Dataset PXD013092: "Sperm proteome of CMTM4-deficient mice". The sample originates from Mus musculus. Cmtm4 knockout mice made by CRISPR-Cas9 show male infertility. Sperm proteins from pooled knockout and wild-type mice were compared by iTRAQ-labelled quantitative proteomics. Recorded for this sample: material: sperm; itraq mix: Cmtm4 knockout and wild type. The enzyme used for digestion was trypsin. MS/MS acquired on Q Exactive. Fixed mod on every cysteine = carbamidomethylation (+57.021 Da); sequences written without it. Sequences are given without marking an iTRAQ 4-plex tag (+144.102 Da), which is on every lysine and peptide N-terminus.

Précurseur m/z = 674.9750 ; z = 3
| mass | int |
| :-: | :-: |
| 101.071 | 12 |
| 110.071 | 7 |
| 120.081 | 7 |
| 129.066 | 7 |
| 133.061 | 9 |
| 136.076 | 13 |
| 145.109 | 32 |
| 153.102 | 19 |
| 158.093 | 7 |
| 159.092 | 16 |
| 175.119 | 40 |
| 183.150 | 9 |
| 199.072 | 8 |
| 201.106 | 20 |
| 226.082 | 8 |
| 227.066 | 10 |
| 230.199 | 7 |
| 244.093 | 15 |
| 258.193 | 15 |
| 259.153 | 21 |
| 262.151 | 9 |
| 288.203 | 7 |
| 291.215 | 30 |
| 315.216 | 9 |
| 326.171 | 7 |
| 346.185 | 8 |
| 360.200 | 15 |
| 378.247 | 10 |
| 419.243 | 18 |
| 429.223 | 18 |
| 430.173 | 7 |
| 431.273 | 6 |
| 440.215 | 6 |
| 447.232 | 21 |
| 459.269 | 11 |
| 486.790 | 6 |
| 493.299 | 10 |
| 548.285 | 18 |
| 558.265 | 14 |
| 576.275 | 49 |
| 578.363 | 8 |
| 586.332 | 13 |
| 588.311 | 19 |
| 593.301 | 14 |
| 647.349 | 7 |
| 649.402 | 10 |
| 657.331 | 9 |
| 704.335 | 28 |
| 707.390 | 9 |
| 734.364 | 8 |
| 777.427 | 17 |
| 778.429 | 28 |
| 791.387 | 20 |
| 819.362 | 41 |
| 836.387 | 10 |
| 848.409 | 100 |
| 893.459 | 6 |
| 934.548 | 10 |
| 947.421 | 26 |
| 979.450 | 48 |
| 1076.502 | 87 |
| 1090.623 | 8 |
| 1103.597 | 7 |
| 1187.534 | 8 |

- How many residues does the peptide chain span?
  16 residues in total.

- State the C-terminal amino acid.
  Arginine (R)

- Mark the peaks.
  {"imm Q": 101.071, "whole tag": 145.109, "y1-NH3": 158.093, "imm W": 159.092, "y1": 175.119, "internal QD": 244.093, "b1": 259.153, "y2": 288.203, "b2": 360.200, "y3": 419.243, "b3-H2O": 429.223, "internal GGWE": 430.173, "b3": 447.232, "y4": 548.285, "b4-H2O": 558.265, "b4": 576.275, "b5": 704.335, "y5": 734.364, "y6": 791.387, "b6": 819.362, "y7": 848.409, "b7": 947.421, "y8": 979.450, "y9": 1076.502, "y10-NH3": 1187.534}

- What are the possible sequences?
  #1 NTSEQDQPMGGWEMIR 99%